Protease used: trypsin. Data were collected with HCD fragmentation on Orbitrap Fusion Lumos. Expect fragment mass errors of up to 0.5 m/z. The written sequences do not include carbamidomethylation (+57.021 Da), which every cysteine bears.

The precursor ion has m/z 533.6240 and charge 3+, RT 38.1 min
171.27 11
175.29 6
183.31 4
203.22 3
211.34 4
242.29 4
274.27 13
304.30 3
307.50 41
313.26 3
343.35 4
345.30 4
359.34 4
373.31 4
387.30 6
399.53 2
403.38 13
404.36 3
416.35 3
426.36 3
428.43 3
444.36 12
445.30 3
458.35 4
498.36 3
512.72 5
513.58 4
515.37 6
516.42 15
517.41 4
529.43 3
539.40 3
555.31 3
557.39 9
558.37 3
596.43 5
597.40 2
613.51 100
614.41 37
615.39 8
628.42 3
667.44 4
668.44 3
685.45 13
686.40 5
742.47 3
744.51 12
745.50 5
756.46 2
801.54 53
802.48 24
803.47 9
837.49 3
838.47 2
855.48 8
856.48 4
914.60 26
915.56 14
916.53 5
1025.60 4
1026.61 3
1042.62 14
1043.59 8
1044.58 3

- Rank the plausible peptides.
  AVSDAIQLGMPLVER
Assignment confidence: firm, 99%

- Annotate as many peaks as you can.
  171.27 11 b2
175.29 6 y1
183.31 4 n/a
203.22 3 n/a
211.34 4 n/a
242.29 4 n/a
274.27 13 n/a
304.30 3 y2
307.50 41 y5++
313.26 3 n/a
343.35 4 b7++
345.30 4 a4
359.34 4 n/a
373.31 4 b4
387.30 6 n/a
399.53 2 n/a
403.38 13 y3
404.36 3 y3 M+1
416.35 3 a5
426.36 3 b5-H2O
428.43 3 b9++
444.36 12 b5
445.30 3 b5 M+1
458.35 4 n/a
498.36 3 y4-H2O
512.72 5 n/a
513.58 4 n/a
515.37 6 n/a
516.42 15 y4
517.41 4 y4 M+1
529.43 3 a6
539.40 3 b6-H2O
555.31 3 n/a
557.39 9 b6
558.37 3 b6 M+1
596.43 5 y5-NH3
597.40 2 y5-NH3 M+1
613.51 100 y5
614.41 37 y5 M+1
615.39 8 n/a
628.42 3 n/a
667.44 4 b7-H2O
668.44 3 n/a
685.45 13 b7
686.40 5 b7 M+1
742.47 3 n/a
744.51 12 y6
745.50 5 y6 M+1
756.46 2 n/a
801.54 53 y7
802.48 24 y7 M+1
803.47 9 n/a
837.49 3 n/a
838.47 2 n/a
855.48 8 b9
856.48 4 b9 M+1
914.60 26 y8
915.56 14 y8 M+1
916.53 5 n/a
1025.60 4 n/a
1026.61 3 n/a
1042.62 14 y9
1043.59 8 y9 M+1
1044.58 3 n/a

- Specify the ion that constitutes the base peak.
  Assignment for m/z 613.51: y5, i.e. the last 5 residues (PLVER), charge 1+.